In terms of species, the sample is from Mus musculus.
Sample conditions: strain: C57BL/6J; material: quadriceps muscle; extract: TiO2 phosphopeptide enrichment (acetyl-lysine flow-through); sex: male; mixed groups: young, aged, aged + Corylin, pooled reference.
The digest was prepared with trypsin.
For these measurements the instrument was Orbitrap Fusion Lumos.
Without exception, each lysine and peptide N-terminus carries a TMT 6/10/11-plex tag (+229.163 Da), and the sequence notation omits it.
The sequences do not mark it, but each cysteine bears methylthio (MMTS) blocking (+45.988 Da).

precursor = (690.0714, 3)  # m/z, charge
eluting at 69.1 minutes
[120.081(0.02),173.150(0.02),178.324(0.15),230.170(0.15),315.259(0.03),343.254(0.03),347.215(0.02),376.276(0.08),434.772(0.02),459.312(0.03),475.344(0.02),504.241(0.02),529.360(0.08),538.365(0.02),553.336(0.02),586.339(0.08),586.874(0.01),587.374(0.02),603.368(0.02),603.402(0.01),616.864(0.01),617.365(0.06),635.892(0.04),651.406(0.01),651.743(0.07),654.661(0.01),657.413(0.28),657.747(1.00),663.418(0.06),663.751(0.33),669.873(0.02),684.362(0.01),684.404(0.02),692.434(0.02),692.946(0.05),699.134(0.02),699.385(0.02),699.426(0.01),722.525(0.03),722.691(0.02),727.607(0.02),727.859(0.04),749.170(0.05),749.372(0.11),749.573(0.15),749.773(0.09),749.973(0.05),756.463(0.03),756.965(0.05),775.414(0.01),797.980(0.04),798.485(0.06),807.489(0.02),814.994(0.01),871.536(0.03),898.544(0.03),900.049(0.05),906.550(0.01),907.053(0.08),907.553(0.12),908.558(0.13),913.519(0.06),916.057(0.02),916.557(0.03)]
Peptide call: LQDLVDKLQT[Phospho]K, very high
Modifications: phosphorylation on T10 | Theoretical neutral mass: 2067.1949 Da | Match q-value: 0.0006 | Taxon: Mus musculus | Precursor neutral mass: 2067.192 Da | Stretches of unproven order: Q2-D3
Matched peaks: [(376.276, "y1+"), (343.254, "b1+"), (586.339, "b3+"), (699.426, "b4+"), (798.485, "b5+"), (913.519, "b6+"), (635.892, "b7++"), (692.434, "b8++"), (756.463, "b9++"), (459.312, "y2-H3PO4+"), (587.374, "y3-H3PO4+"), (529.360, "y5-H3PO4++"), (586.874, "y6-H3PO4++"), (692.946, "y8-H3PO4++"), (797.980, "b10-H3PO4++"), (315.259, "a1+"), (657.413, "precursor-H3PO4+++"), (230.170, "tag ion"), (756.965, "b9++ 13C")]